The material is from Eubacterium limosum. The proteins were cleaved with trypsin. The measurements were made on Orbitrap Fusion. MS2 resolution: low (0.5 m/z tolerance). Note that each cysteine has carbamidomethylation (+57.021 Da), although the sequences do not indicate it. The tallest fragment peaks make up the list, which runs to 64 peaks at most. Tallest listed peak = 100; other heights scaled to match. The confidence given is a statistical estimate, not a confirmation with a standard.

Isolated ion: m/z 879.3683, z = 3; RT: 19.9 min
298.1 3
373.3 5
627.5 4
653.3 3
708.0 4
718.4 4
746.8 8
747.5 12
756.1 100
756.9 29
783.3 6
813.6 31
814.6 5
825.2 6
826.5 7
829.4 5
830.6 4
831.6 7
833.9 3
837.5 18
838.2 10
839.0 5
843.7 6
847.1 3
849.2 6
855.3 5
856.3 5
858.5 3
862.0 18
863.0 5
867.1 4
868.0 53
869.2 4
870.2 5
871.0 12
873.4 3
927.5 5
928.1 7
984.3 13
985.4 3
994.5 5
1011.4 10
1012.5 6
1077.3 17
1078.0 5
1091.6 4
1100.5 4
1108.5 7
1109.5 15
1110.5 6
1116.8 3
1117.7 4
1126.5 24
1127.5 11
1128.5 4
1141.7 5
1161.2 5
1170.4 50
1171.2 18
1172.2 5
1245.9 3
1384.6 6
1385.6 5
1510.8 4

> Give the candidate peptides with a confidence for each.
{"CHGEGEIIDDPCHTCHGSGIQEK": "99%"}

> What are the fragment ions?
718.4 = y7, 855.3 = y8, 627.5 = y11²⁺, 1510.8 = y13, 756.1 = y13²⁺, 813.6 = y14²⁺, 871.0 = y15²⁺, 927.5 = y16²⁺, 984.3 = y17²⁺, 1077.3 = y19²⁺, 1141.7 = y20²⁺, 1170.4 = y21²⁺, 298.1 = b2, 783.3 = b7, 1011.4 = b9, 1126.5 = b10, 837.5 = y8-H2O, 746.8 = y13-H2O²⁺, 862.0 = y15-H2O²⁺, 1109.5 = b10-NH3, 1012.5 = b9+i, 1110.5 = b10-NH3+i, 1127.5 = b10+i

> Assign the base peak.
The ion at m/z 756.1 is y13²⁺, corresponding to the last 13 residues (PCHTCHGSGIQEK), charge 2+.

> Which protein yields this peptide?
Chaperone protein DnaJ (dnaJ, A0AAC9QTW9), residues 207 to 229.

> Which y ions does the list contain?
y7, y8, y11, y13, y14, y15, y16, y17, y19, y20 and y21.